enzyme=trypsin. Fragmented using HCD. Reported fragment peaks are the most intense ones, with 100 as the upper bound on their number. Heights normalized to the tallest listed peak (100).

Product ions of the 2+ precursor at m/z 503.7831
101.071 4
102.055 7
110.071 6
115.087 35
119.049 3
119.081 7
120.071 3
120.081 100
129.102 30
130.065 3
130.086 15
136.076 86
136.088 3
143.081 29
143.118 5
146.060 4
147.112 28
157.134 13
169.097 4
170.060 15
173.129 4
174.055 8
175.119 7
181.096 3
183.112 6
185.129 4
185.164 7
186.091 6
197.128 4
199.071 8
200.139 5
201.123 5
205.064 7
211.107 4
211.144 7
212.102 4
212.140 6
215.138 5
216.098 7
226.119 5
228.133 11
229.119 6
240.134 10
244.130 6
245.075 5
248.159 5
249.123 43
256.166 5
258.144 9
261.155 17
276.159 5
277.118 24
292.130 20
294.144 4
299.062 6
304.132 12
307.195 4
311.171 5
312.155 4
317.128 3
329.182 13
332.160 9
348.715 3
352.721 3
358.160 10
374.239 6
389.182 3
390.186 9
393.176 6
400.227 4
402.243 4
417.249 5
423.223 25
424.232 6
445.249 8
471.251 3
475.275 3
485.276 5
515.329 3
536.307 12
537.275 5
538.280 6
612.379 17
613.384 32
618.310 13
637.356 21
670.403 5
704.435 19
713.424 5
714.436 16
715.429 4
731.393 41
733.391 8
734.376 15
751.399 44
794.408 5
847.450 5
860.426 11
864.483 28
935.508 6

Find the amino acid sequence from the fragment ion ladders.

The precursor ion (m/z 503.7831, charge 2+) has a neutral mass of 1005.552 Da.

y series from the C-terminal end, starting value H2O + H+ (19.018):
y1 147.112: +128.094 = K
y2 276.159: +129.047 = E
y3 423.223: +147.064 = F
y4 536.307: +113.084 = L/I
y5 637.356: +101.049 = T
y6 751.399: +114.043 = N
y7 864.483: +113.084 = L/I
The gap from the last y ion to the whole peptide (MH+) is 142.08, which corresponds to perhaps A + A

b ladder, starting at 1.007 for a proton, read from the N-terminus:
b2 143.081: +142.074 = perhaps A + A
b3 256.166: +113.085 = L/I
b5 471.251: +215.085 = tentatively N + T, or Q + S, order unknown

That gives [gap 142.074]LNTLFEK; these steps do not settle the rest. Mass does not tell L from I, so L stands for either.

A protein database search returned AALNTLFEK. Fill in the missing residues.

142.074: AA, 142.074 by calculation
Calculated mass 1005.549 Da; observed 1005.552 Da.

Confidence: high
Assignments:
147.112  y1
276.159  y2
423.223  y3
536.307  y4
637.356  y5
751.399  y6
864.483  y7
143.081  b2
256.166  b3
471.251  b5
129.102  y1-18
130.086  y1-17
258.144  y2-18
733.391  y6-18
734.376  y6-17
847.450  y7-17
424.232  y7-17^2
115.087  a2
311.171  int LNT-18
329.182  int LNT
102.055  Imm-E
120.081  Imm-F